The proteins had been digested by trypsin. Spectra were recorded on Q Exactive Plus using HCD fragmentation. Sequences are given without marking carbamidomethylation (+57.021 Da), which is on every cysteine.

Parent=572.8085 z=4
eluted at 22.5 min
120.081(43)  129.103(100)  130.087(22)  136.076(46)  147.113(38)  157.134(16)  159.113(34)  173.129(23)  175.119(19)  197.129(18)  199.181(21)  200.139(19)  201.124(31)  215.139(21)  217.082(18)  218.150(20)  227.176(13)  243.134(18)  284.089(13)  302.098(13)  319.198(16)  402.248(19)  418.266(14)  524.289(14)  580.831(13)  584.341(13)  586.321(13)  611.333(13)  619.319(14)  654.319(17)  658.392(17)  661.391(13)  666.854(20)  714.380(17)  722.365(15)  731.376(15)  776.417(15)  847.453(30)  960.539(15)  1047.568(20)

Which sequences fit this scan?
AKLDSAQLEGDLSLADKDVTAK
Estimated confidence: high, 99%

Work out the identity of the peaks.
mz,ion
129.103,y1-H2O
130.087,y1-NH3
147.113,y1
200.139,b2
201.124,y2-NH3
215.139,int. LE-CO
218.150,y2
243.134,int. LE
284.089,int. EGD-H2O
302.098,int. EGD
319.198,y3
418.266,y4
524.289,y10^2
580.831,y11^2
586.321,b6
661.391,y6
666.854,y13^2
714.380,b7
722.365,y14-H2O^2
731.376,y14^2
776.417,y7
847.453,y8
960.539,y9
1047.568,y10